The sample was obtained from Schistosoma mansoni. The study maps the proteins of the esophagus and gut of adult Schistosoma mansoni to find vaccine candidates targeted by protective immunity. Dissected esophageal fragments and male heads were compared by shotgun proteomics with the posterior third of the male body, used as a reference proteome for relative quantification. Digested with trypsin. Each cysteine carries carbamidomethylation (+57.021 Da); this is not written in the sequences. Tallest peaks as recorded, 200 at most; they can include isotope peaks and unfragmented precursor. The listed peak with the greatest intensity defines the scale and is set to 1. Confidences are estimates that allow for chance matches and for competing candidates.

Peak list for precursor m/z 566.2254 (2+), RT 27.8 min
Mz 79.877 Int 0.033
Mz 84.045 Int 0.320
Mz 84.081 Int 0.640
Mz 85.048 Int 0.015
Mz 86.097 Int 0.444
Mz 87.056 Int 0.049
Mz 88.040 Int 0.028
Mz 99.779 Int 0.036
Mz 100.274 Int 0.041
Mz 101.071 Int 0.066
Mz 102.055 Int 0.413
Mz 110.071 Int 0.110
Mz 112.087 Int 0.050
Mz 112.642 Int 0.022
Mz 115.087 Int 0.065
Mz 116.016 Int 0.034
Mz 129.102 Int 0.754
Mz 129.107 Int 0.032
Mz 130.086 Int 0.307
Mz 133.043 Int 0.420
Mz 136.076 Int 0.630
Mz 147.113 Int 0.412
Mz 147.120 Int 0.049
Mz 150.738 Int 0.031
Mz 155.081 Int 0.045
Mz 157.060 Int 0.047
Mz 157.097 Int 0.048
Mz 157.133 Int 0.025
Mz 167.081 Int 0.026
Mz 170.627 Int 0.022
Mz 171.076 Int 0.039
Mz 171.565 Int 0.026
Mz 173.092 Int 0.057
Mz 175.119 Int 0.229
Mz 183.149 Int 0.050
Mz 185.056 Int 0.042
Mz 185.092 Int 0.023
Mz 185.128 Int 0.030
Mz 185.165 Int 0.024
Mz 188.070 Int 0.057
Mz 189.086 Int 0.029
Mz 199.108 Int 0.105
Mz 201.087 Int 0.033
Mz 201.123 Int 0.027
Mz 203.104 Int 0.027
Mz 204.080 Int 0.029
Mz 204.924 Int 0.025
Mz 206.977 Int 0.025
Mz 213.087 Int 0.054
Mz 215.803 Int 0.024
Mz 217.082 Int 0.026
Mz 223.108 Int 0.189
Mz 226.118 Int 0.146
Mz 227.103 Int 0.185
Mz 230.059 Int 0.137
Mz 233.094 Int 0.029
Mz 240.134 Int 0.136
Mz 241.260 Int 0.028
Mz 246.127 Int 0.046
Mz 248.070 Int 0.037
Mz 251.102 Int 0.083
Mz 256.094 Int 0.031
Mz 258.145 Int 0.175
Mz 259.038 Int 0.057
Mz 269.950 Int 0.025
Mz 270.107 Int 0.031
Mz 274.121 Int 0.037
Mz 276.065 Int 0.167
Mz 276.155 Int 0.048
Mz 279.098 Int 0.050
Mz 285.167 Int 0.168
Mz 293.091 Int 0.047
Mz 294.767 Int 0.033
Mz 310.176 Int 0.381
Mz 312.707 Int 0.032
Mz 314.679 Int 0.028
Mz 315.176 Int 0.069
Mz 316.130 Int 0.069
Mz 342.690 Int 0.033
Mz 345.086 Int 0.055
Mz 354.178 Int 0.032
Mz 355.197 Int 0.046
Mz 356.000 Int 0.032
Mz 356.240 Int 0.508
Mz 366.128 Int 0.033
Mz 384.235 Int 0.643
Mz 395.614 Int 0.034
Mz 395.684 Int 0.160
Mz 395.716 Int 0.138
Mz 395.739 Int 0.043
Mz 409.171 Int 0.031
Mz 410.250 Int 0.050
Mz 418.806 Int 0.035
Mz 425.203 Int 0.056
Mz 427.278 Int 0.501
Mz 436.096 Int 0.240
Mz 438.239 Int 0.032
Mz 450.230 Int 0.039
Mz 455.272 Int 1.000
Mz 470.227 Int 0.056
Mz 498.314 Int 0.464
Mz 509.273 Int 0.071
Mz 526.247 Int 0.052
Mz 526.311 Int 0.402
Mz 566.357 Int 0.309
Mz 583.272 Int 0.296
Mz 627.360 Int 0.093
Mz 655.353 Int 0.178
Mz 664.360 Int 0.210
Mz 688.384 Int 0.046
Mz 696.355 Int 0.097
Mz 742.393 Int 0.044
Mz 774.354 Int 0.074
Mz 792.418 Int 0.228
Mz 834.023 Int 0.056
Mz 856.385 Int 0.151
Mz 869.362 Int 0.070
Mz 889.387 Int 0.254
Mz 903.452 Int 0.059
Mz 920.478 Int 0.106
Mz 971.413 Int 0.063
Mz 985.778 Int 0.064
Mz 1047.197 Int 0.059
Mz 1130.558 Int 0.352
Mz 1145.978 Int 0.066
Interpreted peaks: 147.113 -> y1, 310.176 -> y2, 425.203 -> y3, 526.247 -> y4, 583.272 -> y5, 696.355 -> y6, 856.385 -> y7, 971.413 -> y8, 276.065 -> b2, 436.096 -> b3, 129.102 -> y1-H2O, 130.086 -> y1-NH3, 133.043 -> a1, 248.070 -> a2, 84.081 -> imm(K-NH3), 86.097 -> imm(L/I), 88.040 -> imm(D), 136.076 -> imm(Y)
Proposed peptides:
1. CDCLGTDYK - 99%
Chemical formula: C45H70N12O18S2
Monoisotopic mass: 1130.4372 Da
Precursor mass error: -0.9 ppm
Intensity explained: 32%
Cleavages seen: 8 of 8
Order taken from the database: none
Further peaks fit a co-eluting peptide: LPQQTLTSSR, 2+, precursor 565.81. Ions: 175.119 -> y1, 450.230 -> y4, 664.360 -> y6, 792.418 -> y7, 920.478 -> y8